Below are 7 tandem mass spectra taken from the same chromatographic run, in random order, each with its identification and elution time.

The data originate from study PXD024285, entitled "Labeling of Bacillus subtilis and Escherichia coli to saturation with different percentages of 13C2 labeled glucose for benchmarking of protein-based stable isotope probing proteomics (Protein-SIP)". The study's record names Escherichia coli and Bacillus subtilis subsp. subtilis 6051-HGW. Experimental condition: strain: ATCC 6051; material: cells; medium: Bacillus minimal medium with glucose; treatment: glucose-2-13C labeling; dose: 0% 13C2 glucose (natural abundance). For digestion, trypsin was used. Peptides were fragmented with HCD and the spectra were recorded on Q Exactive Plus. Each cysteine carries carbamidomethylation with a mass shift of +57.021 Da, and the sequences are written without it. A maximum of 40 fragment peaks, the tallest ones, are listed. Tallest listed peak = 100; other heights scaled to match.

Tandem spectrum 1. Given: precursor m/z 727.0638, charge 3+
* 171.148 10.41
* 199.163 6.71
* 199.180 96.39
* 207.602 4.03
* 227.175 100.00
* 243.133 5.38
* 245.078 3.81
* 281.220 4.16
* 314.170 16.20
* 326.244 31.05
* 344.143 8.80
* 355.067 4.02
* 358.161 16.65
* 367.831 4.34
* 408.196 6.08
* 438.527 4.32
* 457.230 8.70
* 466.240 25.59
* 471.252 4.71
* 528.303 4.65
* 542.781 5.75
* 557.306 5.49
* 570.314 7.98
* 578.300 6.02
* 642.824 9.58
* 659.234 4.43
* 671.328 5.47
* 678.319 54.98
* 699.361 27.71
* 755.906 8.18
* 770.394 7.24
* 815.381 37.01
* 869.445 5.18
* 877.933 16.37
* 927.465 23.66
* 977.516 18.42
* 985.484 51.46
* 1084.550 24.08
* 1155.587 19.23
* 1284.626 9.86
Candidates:
#1 LLVVDELLEAVGLHPDFGSR [0.99]
Interpreted peaks: 199.180 is a2 | 227.175 is b2 | 243.133 is EL internal | 245.078 is DE internal | 314.170 is VVD internal | 326.244 is b3 | 344.143 is VDE internal | 358.161 is DEL internal | 408.196 is y7^2 | 457.230 is VDEL internal | 466.240 is y4 | 542.781 is y10^2 | 578.300 is y11^2 | 642.824 is y12^2 | 678.319 is y6 | 699.361 is y13^2 | 755.906 is y14^2 | 815.381 is y7 | 877.933 is y16^2 | 927.465 is y17^2 | 985.484 is y9 | 1084.550 is y10 | 1155.587 is y11 | 1284.626 is y12
Retention time: 121.3 min

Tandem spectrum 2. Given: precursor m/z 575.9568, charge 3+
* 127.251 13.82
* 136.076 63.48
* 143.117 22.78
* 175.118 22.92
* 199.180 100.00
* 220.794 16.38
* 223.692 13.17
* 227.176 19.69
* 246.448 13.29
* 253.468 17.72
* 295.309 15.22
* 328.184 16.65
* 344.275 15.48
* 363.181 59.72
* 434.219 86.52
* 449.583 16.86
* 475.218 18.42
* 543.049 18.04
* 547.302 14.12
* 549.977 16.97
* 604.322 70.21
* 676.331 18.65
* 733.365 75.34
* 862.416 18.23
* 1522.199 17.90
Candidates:
#1 LIVDLM[Oxidation]YEEGLAGMR [0.99]
Interpreted peaks: 136.076 is Imm-Y | 175.118 is y1 | 199.180 is a2 | 227.176 is b2 | 328.184 is IVD internal | 363.181 is y3 | 434.219 is y4 | 547.302 is y5 | 604.322 is y6 | 733.365 is y7 | 862.416 is y8
Retention time: 96.3 min

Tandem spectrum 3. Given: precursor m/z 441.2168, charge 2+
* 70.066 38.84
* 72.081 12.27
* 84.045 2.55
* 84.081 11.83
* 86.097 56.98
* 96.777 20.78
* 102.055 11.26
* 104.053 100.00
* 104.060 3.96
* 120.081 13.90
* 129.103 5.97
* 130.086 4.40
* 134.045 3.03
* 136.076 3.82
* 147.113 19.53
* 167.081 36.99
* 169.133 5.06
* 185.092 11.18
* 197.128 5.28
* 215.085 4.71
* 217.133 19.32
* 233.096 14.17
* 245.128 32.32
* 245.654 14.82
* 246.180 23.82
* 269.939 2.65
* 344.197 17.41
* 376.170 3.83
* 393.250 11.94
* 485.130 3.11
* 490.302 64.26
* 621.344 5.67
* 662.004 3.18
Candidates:
#1 EMMPFVK [0.99]
Interpreted peaks: 70.066 is Imm-P | 72.081 is Imm-V | 84.045 is Imm-E-H2O | 84.081 is Imm-K-NH3 | 102.055 is a1 | 104.053 is Imm-M | 120.081 is Imm-F | 129.103 is y1-H2O | 130.086 is y1-NH3 | 147.113 is y1 | 217.133 is PF-CO internal | 233.096 is a2 | 245.128 is PF internal | 245.654 is y4^2 | 246.180 is y2 | 344.197 is PFV internal | 376.170 is MPF internal | 393.250 is y3 | 490.302 is y4 | 621.344 is y5
Retention time: 70.3 min

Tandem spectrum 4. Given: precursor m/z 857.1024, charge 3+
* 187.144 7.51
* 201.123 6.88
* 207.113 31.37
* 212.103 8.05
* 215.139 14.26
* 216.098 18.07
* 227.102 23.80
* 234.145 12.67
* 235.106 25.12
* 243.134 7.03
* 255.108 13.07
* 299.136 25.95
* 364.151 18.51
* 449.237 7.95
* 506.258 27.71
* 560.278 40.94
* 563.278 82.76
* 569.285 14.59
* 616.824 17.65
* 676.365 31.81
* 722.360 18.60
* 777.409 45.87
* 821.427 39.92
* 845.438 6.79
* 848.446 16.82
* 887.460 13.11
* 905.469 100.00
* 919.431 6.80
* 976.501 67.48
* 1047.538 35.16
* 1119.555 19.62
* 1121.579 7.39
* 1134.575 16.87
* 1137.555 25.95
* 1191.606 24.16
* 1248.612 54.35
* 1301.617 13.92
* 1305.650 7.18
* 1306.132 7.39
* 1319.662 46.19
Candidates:
#1 VTFKDMVSQTIAGGSAAGATIGGTNSK [0.99]
Interpreted peaks: 187.144 is TI-CO internal | 201.123 is b2 | 215.139 is TI internal | 216.098 is SQ internal | 234.145 is y2 | 449.237 is y4 | 506.258 is y5 | 560.278 is b10-H2O^2 | 563.278 is y6 | 569.285 is b10^2 | 616.824 is b11-H2O^2 | 676.365 is y7 | 722.360 is b6 | 777.409 is y8 | 821.427 is b7 | 848.446 is y9 | 887.460 is y10-H2O | 905.469 is y10 | 976.501 is y11 | 1047.538 is y12 | 1119.555 is b10-H2O | 1134.575 is y13 | 1137.555 is b10 | 1191.606 is y14 | 1248.612 is y15 | 1319.662 is y16
Retention time: 88.0 min

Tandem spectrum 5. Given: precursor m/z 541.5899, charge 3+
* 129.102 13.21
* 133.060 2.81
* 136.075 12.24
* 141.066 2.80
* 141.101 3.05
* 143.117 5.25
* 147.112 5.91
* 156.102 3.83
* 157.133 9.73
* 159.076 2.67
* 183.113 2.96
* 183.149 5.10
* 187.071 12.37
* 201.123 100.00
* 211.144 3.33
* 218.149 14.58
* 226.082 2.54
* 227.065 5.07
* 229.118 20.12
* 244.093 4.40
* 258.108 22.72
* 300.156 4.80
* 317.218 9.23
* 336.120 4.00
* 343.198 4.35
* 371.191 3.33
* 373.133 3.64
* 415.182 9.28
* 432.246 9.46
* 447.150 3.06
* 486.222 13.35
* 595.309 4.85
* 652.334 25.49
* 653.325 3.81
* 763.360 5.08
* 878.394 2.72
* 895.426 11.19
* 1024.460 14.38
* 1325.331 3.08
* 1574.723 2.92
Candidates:
#1 DIADAIEDQGYDVAK [0.99]
Interpreted peaks: 129.102 is y1-H2O | 136.075 is Imm-Y | 147.112 is y1 | 159.076 is AD-CO internal | 187.071 is AD internal | 201.123 is a2 | 218.149 is y2 | 229.118 is b2 | 244.093 is DQ internal | 258.108 is ADA internal | 300.156 is b3 | 317.218 is y3 | 336.120 is GYD internal | 371.191 is IADA internal | 373.133 is EDQ internal | 415.182 is b4 | 432.246 is y4 | 486.222 is b5 | 595.309 is y5 | 652.334 is y6 | 763.360 is y7-NH3 | 878.394 is y8-NH3 | 895.426 is y8 | 1024.460 is y9
Retention time: 85.0 min

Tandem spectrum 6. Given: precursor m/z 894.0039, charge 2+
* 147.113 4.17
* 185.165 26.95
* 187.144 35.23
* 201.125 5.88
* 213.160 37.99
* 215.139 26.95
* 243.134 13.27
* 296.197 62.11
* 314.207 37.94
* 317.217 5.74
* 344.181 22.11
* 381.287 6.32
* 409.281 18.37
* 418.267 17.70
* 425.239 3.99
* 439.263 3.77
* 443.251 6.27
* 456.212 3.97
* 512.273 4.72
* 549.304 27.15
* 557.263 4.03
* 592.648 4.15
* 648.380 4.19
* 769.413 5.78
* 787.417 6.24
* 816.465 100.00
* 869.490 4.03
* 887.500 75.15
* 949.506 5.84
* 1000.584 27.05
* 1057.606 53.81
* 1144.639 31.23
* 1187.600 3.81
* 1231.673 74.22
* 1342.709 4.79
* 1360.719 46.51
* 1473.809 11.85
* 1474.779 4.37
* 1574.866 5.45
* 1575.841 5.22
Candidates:
#1 IVTIESSGIAPAVMTGLK [0.99]
Interpreted peaks: 147.113 is y1 | 185.165 is a2 | 187.144 is TI-CO internal | 201.125 is VT internal | 213.160 is b2 | 215.139 is TI internal | 243.134 is IE internal | 296.197 is b3-H2O | 314.207 is b3 | 317.217 is y3 | 344.181 is TIE internal | 409.281 is b4-H2O | 418.267 is y4 | 443.251 is VTIE internal | 549.304 is y5 | 648.380 is y6 | 769.413 is b8-H2O | 787.417 is b8 | 816.465 is y8 | 869.490 is y9-H2O | 887.500 is y9 | 1000.584 is y10 | 1057.606 is y11 | 1144.639 is y12 | 1231.673 is y13 | 1342.709 is y14-H2O | 1360.719 is y14 | 1473.809 is y15 | 1574.866 is y16
Retention time: 92.6 min

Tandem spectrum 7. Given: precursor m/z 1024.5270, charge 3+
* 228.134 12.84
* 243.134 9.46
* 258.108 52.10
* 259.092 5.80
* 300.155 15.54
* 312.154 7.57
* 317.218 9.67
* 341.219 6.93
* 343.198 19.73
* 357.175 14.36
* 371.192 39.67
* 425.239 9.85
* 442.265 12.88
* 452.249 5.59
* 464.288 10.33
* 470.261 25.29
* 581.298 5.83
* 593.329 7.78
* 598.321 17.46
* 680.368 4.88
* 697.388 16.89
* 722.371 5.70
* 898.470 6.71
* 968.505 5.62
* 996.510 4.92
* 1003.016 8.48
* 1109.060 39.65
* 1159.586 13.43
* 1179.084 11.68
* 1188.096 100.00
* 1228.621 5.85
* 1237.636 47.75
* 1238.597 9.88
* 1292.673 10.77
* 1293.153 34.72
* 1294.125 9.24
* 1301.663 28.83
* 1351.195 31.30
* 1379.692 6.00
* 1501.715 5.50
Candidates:
#1 AGEIVQVGTPDEILRNPANEFVEEFIGK [0.99]
Interpreted peaks: 228.134 is VQ internal | 243.134 is EI internal | 258.108 is b3 | 259.092 is EE internal | 300.155 is GEI internal | 317.218 is y3 | 341.219 is IVQ internal | 343.198 is a4 | 371.192 is b4 | 442.265 is a5 | 452.249 is b5-H2O | 464.288 is y4 | 470.261 is b5 | 581.298 is b6-NH3 | 593.329 is y5 | 598.321 is b6 | 680.368 is b7-NH3 | 697.388 is b7 | 722.371 is y6 | 968.505 is y8 | 1003.016 is y17^2 | 1109.060 is y19^2 | 1159.586 is y20^2 | 1179.084 is y21-H2O^2 | 1188.096 is y21^2 | 1228.621 is y22-H2O^2 | 1237.636 is y22^2 | 1293.153 is y23-NH3^2 | 1301.663 is y23^2 | 1351.195 is y24^2 | 1379.692 is y12
Retention time: 115.7 min